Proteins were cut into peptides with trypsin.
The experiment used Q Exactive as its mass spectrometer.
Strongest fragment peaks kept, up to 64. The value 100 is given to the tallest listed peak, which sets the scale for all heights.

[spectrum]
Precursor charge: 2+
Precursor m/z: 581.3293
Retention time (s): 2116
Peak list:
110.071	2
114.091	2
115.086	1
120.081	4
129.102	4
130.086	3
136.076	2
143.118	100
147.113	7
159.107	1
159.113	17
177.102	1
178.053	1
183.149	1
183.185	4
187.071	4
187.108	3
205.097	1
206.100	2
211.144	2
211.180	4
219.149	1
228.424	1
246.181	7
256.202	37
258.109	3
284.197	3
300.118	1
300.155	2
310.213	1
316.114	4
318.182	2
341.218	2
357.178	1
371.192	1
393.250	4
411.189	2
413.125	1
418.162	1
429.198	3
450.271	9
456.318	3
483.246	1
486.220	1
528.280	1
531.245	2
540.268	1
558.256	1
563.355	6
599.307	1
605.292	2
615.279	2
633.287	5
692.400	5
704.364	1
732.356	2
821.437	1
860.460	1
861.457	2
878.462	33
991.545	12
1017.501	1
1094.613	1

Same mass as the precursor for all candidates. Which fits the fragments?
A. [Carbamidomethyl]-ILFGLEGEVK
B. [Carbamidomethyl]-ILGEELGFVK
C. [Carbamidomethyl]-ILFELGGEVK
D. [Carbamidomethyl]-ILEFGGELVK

B - [Carbamidomethyl]-ILGEELGFVK. Matched ions (b and y): 5 for A, 12 for B, 5 for C and 5 for D.

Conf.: strong
Peaks accounted for:
m/z 120.081: immonium F
m/z 129.102: y1-H2O
m/z 130.086: y1-NH3
m/z 143.118: a1
m/z 147.113: y1
m/z 177.102: GF-CO internal
m/z 187.071: GE internal
m/z 205.097: GF internal
m/z 246.181: y2
m/z 256.202: a2
m/z 284.197: b2
m/z 300.155: LGE internal
m/z 316.114: GEE internal
m/z 318.182: LGF internal
m/z 341.218: b3
m/z 393.250: y3
m/z 429.198: LGEE internal
m/z 450.271: y4
m/z 563.355: y5
m/z 599.307: b5
m/z 692.400: y6
m/z 821.437: y7
m/z 878.462: y8
m/z 991.545: y9